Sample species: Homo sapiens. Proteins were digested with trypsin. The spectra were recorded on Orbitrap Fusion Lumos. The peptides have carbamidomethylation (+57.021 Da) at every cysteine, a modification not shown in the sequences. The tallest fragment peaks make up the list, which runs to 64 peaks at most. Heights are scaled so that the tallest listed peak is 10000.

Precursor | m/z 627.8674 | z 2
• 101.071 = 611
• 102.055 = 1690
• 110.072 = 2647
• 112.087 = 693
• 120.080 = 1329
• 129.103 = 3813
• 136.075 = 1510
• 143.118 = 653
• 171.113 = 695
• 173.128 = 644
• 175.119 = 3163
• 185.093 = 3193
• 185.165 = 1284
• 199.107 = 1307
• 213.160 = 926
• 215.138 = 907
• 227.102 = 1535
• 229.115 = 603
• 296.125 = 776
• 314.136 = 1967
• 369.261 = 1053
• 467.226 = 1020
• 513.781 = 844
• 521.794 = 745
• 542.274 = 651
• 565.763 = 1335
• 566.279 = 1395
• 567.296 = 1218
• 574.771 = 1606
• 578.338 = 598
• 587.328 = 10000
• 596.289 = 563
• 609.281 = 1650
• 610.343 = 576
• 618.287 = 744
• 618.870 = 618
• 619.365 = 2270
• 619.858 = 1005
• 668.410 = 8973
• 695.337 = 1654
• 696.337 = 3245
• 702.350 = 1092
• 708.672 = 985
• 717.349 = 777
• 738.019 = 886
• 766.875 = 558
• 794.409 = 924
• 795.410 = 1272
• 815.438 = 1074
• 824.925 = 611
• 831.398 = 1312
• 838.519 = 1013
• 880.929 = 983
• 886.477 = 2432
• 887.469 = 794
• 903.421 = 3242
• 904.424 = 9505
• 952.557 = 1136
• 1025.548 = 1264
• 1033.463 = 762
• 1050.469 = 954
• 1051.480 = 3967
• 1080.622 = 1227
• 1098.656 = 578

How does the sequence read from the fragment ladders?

The precursor at m/z 627.8674 with charge 2+ has a neutral mass of 1253.720 Da.

Here is the y series, read from the C-terminus and starting from water plus a proton (19.018):
y1 175.119: +156.101 = R
y 587.328: +412.209 = a stretch that the mass alone does not identify
y 702.350: +115.022 = D
y 815.438: +113.088 = L/I
y 886.477: +71.039 = A
Last y -> MH+ (whole peptide): 368.25 = a stretch that the mass alone does not identify

The b-ion series, read from the N-terminus, with a start of 1.007 (one proton):
b2 213.160: +212.153 = tentatively L/I + V, order unknown
b3 369.261: +156.101 = R
b 668.410: +299.149 = tentatively L/I + W, order unknown
b 838.519: +170.109 = tentatively A + V, or G + L/I, order unknown
b 952.557: +114.038 = N
b 1080.622: +128.065 = Q
Whole peptide (MH+, less water) minus the last b ion: 156.09 = R

Together the steps give <212.153>RALD<170.109>NQR, with each open stretch written as its mass. Any L could be I.

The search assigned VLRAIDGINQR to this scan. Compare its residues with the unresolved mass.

Gap 212.153 -> VL (212.152)
Gap 170.109 -> GI (170.106)
Whole peptide: calculated 1253.720 Da, measured 1253.720.

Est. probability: 99%
Fragment ions: y1+ = 175.12, y5+ = 587.33, y6+ = 702.35, y7+ = 815.44, y8+ = 886.48, y9++ = 521.79, y10++ = 578.34, b2+ = 213.16, b3+ = 369.26, b6+ = 668.41, b8+ = 838.52, b9+ = 952.56, b10+ = 1080.62, y9-NH3+ = 1025.55, a2+ = 185.17, p-H2O++ = 618.87, p-NH3++ = 619.37, Q immonium = 101.07, R-NH3 immonium = 112.09